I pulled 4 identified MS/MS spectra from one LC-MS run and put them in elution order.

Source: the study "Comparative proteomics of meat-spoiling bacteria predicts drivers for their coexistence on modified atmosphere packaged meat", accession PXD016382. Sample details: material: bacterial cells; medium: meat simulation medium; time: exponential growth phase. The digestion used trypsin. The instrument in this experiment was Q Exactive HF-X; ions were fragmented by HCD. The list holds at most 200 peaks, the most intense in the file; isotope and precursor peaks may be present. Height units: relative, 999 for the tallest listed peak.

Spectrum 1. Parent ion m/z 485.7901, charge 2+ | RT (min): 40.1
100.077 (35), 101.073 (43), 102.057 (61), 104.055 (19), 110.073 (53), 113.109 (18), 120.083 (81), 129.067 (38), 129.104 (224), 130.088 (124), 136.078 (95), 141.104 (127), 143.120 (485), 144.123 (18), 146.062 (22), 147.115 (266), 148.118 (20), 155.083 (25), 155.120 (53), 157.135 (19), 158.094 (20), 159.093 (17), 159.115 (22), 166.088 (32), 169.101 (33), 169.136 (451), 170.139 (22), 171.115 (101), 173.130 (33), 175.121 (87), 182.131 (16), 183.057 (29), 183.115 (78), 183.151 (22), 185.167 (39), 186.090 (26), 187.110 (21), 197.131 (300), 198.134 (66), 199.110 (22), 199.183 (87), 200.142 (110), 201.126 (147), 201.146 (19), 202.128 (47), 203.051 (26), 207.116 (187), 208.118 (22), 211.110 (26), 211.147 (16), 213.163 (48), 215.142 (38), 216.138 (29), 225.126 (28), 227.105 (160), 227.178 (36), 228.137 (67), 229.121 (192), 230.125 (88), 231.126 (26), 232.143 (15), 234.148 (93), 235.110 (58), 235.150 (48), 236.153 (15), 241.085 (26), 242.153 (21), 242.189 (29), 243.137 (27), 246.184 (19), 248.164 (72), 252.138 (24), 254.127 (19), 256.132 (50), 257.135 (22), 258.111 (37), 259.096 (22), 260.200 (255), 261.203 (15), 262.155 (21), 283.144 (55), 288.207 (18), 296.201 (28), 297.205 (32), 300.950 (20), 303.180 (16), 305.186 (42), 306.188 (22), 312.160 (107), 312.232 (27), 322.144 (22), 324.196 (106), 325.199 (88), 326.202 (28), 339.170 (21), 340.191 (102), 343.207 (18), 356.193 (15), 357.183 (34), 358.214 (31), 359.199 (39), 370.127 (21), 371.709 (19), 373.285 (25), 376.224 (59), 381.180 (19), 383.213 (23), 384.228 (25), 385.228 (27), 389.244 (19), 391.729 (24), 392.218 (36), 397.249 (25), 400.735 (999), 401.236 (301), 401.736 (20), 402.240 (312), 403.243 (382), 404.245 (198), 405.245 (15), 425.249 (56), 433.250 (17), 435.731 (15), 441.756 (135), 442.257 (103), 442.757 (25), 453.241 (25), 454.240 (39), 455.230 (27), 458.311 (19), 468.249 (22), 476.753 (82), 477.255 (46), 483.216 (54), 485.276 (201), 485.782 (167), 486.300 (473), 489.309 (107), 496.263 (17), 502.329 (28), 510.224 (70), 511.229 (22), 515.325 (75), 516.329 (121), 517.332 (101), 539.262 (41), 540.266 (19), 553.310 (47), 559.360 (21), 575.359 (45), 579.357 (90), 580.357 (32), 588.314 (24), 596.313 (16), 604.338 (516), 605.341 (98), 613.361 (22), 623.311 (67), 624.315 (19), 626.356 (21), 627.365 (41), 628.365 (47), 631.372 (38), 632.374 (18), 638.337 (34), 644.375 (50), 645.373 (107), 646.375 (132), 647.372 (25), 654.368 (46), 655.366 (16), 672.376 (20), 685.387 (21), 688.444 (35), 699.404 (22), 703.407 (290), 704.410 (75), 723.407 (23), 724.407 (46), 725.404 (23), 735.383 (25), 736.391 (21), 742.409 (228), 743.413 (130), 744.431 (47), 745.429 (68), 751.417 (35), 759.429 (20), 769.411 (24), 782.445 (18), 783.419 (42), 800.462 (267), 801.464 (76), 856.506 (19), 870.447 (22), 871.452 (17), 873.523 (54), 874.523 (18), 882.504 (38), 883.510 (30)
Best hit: GIPVDIQTK
Certainty: 0.99
Interpreted peaks: 101.073 imm. Q, 129.104 y(1)-18, 130.088 y(1)-17, 143.120 a(2), 144.123 a(2) 13C, 147.115 y(1), 148.118 y(1) 13C, 171.115 b(2), 248.164 y(2), 312.160 internal-PVD, 357.183 internal-DIQ, 358.214 y(3)-18, 359.199 y(3)-17, 376.224 y(3), 391.729 y(7)-18^2, 392.218 y(7)-17^2, 400.735 y(7)^2, 401.236 y(7)^2 13C, 401.736 y(7)^2 13C2, 489.309 y(4), 604.338 y(5), 605.341 y(5) 13C, 703.407 y(6), 704.410 y(6) 13C, 723.407 b(7), 782.445 y(7)-18, 800.462 y(7), 801.464 y(7) 13C

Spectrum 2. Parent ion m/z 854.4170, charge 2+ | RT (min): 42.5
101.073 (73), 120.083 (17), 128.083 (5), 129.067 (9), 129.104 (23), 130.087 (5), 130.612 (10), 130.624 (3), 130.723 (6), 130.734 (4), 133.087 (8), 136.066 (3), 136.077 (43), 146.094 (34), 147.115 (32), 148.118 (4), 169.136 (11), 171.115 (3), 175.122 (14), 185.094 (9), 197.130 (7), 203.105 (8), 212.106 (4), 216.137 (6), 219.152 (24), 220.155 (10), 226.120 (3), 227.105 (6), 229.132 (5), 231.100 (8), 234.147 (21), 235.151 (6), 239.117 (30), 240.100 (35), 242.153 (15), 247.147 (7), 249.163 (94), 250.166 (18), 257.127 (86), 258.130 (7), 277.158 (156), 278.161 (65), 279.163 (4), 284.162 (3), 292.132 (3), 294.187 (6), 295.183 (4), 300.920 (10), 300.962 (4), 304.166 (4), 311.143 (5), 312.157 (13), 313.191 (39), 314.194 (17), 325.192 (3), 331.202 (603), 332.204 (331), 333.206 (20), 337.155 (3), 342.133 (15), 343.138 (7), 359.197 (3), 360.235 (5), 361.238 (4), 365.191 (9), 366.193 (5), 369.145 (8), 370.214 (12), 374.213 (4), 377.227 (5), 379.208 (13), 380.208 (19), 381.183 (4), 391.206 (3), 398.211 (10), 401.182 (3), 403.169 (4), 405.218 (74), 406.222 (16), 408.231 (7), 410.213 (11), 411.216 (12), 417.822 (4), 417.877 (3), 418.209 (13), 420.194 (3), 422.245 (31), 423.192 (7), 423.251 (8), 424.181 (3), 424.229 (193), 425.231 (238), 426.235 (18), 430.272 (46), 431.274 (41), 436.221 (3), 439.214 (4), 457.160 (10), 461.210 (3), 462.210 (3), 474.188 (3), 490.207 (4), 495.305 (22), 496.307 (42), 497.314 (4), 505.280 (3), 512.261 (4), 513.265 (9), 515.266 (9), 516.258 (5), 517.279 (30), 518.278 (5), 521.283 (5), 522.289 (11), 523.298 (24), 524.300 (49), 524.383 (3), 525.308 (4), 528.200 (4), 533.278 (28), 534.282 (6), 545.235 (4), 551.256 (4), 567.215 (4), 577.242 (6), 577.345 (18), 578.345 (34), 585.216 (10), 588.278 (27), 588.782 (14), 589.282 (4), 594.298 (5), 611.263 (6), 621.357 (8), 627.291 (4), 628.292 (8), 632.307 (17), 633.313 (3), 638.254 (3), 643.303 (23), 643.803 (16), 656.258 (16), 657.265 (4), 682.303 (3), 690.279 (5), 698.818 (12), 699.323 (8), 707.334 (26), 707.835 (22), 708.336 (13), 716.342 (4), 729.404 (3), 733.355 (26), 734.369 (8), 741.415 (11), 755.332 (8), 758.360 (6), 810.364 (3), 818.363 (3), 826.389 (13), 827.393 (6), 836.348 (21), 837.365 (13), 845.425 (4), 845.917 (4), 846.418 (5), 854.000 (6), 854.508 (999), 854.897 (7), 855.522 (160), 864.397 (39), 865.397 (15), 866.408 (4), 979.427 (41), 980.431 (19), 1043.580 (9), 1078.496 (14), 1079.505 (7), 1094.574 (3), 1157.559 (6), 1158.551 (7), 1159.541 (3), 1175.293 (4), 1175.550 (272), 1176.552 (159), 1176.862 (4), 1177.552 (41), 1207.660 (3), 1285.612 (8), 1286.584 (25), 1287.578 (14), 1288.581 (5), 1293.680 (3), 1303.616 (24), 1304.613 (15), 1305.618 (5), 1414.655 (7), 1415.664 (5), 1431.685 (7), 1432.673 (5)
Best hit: YLQQPVDMTDVNER
Certainty: 0.99
Interpreted peaks: 101.073 imm. Q, 136.077 imm. Y, 175.122 y(1), 249.163 a(2), 250.166 a(2) 13C, 277.158 b(2), 278.161 b(2) 13C, 279.163 b(2) 13C2, 304.166 y(2), 312.157 internal-PVD, 325.192 internal-QPV, 370.214 internal-LQQ, 377.227 a(3), 401.182 y(3)-17, 405.218 b(3), 406.222 b(3) 13C, 418.209 y(3), 505.280 a(4), 515.266 b(4)-18, 517.279 y(4), 518.278 y(4) 13C, 533.278 b(4), 534.282 b(4) 13C, 588.278 y(10)^2, 588.782 y(10)^2 13C, 589.282 y(10)^2 13C2, 632.307 y(5), 633.313 y(5) 13C, 643.303 y(11)-18^2, 643.803 y(11)-18^2 13C, 707.334 y(12)-18^2, 707.835 y(12)-18^2 13C, 708.336 y(12)-18^2 13C2, 716.342 y(12)^2, 729.404 b(6), 733.355 y(6), 864.397 y(7), 865.397 y(7) 13C, 866.408 y(7) 13C2, 979.427 y(8), 980.431 y(8) 13C, 1078.496 y(9), 1079.505 y(9) 13C, 1175.550 y(10), 1176.552 y(10) 13C, 1177.552 y(10) 13C2, 1286.584 y(11)-17, 1287.578 y(11)-17 13C, 1288.581 y(11)-17 13C2, 1303.616 y(11), 1304.613 y(11) 13C, 1305.618 y(11) 13C2, 1414.655 y(12)-17, 1415.664 y(12)-17 13C

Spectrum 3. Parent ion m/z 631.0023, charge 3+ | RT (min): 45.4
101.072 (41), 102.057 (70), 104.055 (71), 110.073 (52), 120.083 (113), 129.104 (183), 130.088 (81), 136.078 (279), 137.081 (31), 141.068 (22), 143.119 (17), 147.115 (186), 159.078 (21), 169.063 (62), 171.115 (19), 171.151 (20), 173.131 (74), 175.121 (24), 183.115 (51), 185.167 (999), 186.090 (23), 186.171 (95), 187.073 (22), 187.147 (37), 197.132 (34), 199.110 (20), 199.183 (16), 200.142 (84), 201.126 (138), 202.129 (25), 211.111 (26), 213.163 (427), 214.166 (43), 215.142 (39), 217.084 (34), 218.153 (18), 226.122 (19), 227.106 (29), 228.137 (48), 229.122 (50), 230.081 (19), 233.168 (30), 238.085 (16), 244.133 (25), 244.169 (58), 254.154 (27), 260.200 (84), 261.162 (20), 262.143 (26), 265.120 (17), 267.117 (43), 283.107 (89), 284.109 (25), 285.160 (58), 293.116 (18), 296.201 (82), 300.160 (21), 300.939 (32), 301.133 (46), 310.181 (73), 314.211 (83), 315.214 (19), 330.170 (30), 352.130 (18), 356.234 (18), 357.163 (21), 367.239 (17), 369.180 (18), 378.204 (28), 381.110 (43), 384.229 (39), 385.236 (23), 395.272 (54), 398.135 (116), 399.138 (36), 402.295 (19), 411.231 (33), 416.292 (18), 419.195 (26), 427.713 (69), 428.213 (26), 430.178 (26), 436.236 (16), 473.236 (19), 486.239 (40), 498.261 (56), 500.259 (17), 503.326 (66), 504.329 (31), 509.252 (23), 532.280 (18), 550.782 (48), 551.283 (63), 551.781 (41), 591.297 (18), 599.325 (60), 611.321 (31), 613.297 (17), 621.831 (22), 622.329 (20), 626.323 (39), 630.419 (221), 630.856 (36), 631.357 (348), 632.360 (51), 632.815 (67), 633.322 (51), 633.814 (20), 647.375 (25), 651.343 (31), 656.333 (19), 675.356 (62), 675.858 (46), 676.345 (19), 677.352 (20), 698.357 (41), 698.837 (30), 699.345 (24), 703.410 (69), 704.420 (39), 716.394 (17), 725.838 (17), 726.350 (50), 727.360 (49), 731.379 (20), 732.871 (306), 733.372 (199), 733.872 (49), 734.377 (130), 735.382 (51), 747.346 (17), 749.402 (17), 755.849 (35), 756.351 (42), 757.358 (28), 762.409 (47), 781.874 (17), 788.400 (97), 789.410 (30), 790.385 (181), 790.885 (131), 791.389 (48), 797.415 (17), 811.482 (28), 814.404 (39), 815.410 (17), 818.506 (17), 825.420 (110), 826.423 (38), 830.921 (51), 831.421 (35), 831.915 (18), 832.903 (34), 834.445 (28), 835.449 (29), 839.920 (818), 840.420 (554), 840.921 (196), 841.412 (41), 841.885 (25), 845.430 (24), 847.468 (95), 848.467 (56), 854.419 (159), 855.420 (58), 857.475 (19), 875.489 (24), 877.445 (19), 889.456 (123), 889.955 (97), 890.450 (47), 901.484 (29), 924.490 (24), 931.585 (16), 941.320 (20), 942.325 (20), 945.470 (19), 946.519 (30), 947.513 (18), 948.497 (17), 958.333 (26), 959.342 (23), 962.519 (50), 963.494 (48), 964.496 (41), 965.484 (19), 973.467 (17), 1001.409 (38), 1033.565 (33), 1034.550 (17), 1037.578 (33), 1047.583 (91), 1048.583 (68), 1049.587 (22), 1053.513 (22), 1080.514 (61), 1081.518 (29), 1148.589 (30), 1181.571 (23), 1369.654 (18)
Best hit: LVVDDRIPEPMQSTYK
Certainty: 0.99
Interpreted peaks: 101.072 imm. Q, 102.057 imm. E, 104.055 imm. M, 129.104 y(1)-18, 130.088 y(1)-17, 136.078 imm. Y, 137.081 imm. Y 13C, 147.115 y(1), 185.167 a(2), 186.171 a(2) 13C, 199.110 internal-PE-28, 213.163 b(2), 214.166 b(2) 13C, 227.106 internal-PE, 265.120 internal-TY, 310.181 y(2), 357.163 internal-PMQ, 411.231 y(3), 419.195 y(7)-17^2, 427.713 y(7)^2, 428.213 y(7)^2 13C, 486.239 internal-VDDR, 498.261 y(4), 626.323 y(5), 675.356 y(11)^2, 675.858 y(11)^2 13C, 732.871 y(12)^2, 733.372 y(12)^2 13C, 733.872 y(12)^2 13C2, 781.874 y(13)-17^2, 790.385 y(13)^2, 790.885 y(13)^2 13C, 791.389 y(13)^2 13C2, 811.482 b(7), 830.921 y(14)-18^2, 831.421 y(14)-18^2 13C, 839.920 y(14)^2, 840.420 y(14)^2 13C, 840.921 y(14)^2 13C2, 854.419 y(7), 855.420 y(7) 13C, 889.456 y(15)^2, 889.955 y(15)^2 13C, 890.450 y(15)^2 13C2, 1037.578 b(9), 1080.514 y(9), 1081.518 y(9) 13C

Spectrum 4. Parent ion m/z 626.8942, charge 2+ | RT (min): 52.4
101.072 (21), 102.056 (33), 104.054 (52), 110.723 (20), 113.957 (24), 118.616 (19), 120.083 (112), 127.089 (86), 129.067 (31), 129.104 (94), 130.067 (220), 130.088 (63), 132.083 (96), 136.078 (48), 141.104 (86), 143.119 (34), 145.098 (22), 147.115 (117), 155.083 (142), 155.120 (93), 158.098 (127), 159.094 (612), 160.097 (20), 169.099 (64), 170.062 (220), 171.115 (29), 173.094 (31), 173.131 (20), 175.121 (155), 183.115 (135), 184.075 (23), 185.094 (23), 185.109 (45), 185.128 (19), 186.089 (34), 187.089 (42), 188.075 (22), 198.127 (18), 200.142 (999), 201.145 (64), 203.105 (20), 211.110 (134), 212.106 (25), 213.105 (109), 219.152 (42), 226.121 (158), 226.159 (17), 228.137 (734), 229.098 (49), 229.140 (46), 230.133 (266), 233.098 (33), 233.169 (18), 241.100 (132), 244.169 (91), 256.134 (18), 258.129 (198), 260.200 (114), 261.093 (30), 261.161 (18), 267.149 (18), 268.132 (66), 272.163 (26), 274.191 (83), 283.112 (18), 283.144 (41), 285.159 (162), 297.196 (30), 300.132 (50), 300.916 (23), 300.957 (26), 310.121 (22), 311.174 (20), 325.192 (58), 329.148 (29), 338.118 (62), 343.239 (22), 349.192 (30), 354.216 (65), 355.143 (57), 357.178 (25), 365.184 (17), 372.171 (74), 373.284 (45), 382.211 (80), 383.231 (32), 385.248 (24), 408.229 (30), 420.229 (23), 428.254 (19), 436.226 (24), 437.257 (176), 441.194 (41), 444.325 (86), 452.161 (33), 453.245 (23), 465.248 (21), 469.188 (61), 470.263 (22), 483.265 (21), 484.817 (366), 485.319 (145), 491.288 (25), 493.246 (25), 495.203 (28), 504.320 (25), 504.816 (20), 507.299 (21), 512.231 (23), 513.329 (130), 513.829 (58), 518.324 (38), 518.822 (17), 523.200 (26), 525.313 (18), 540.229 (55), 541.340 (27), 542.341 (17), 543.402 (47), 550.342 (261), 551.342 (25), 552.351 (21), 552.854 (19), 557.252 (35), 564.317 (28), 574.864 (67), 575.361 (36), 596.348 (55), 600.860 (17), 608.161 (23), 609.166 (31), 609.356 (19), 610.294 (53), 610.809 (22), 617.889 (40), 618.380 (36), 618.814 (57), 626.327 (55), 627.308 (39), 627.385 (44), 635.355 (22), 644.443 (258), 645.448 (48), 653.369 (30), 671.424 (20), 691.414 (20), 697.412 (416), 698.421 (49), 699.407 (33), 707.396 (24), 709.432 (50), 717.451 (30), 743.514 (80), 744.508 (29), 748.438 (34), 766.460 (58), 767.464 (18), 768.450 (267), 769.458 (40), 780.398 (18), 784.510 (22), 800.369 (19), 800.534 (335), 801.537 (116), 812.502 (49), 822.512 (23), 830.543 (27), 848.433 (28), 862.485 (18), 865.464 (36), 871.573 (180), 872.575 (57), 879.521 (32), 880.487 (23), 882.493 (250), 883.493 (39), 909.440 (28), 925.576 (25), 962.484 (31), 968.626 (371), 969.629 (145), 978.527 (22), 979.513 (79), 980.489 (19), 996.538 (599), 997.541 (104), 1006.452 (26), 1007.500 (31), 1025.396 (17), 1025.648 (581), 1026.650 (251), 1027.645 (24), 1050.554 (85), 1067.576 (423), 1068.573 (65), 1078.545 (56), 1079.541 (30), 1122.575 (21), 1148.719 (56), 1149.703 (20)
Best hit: NLGPAGVTVAIIK
Certainty: 0.99
Interpreted peaks: 129.104 y(1)-18, 130.088 y(1)-17, 147.115 y(1), 200.142 a(2), 201.145 a(2) 13C, 211.110 b(2)-17, 226.121 internal-GPA, 228.137 b(2), 229.140 b(2) 13C, 260.200 y(2), 267.149 b(3)-18, 268.132 b(3)-17, 272.163 internal-TVA, 283.144 internal-GPAG, 285.159 b(3), 325.192 internal-PAGV, 354.216 a(4), 365.184 b(4)-17, 373.284 y(3), 382.211 b(4), 385.248 internal-TVAI, 436.226 b(5)-17, 444.325 y(4), 484.817 y(10)^2, 485.319 y(10)^2 13C, 493.246 b(6)-17, 504.320 y(11)-18^2, 513.329 y(11)^2, 513.829 y(11)^2 13C, 525.313 internal-PAGVTV, 617.889 precursor-18^2, 618.380 precursor-17^2, 644.443 y(6), 645.448 y(6) 13C, 743.514 y(7), 800.534 y(8), 801.537 y(8) 13C, 862.485 b(10)-18, 871.573 y(9), 872.575 y(9) 13C, 968.626 y(10), 969.629 y(10) 13C, 1025.648 y(11), 1026.650 y(11) 13C, 1027.645 y(11) 13C2
Apparently also in the isolation window: AGEALLQEVVPK (2+), giving 129.067 b(2), 244.169 y(2), 329.148 b(4), 343.239 y(3), 699.407 y(6), 812.502 y(7)